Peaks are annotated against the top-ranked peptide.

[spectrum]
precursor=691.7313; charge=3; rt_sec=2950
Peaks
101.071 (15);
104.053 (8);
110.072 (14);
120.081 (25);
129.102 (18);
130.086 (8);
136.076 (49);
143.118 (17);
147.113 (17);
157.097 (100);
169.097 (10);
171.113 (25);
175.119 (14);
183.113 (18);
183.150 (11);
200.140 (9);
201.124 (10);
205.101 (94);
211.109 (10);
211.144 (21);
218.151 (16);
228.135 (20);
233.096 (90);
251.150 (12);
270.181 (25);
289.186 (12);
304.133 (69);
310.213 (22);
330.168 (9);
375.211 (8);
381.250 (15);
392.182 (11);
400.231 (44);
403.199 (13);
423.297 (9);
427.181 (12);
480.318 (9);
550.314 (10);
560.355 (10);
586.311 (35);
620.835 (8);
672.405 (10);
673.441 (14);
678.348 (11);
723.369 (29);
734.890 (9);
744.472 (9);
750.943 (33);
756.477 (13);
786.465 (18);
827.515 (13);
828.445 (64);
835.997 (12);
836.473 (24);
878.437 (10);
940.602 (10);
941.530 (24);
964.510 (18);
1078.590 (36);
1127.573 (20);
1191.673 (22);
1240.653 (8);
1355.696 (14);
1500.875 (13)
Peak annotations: y1 +K = 147.113 | y2 +A = 218.151 | y3 +A = 289.186 | y8 = 828.445 | y9 +L = 941.530 | y10 +H = 1078.590 | y11 +L = 1191.673 | y14 +PLV = 1500.875 | y14++ = 750.943 | y15++ +A = 786.465 | y16++ +V = 835.997 | b2 +TM = 233.096 | b3 +A = 304.133 | b4 +V = 403.199 | y1-H2O = 129.102 | y1-NH3 = 130.086 | y2-H2O = 200.140 | y2-NH3 = 201.124 | a2 = 205.101 | internal AV-CO = 143.118 | internal AP = 169.097 | internal AV = 171.113 | internal PL-CO = 183.150 | internal PL = 211.144 | internal LH = 251.150 | internal AVV = 270.181 | internal PLV = 310.213 | internal VAPL = 381.250 | internal PLVL = 423.297 | internal PAEE = 427.181 | internal PLVLH = 560.355 | internal PLVLHL = 673.441 | imm M = 104.053 | imm H = 110.072
Interpretation: TMAVVAPLVLHLPAEEIAAK
Reliability: secure, 99%
PTMs: none | Elemental formula: C95H161N23O26S | Precursor error: +0.8 ppm | Share of listed intensity explained: 58% | Bonds covered: 12 of 19 | Observed mass: 2072.172 Da
Likely co-fragmented peptide: LNTDYLDLYQLHWPQR [z=3] - y1 = 175.119 | b2 = 228.135 | y3 = 400.231 | y4 = 586.311 | y5 = 723.369 | y7 = 964.510 | y8 = 1127.573 | y9 = 1240.653

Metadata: Cleaved with trypsin. Acquisition was done on Q Exactive.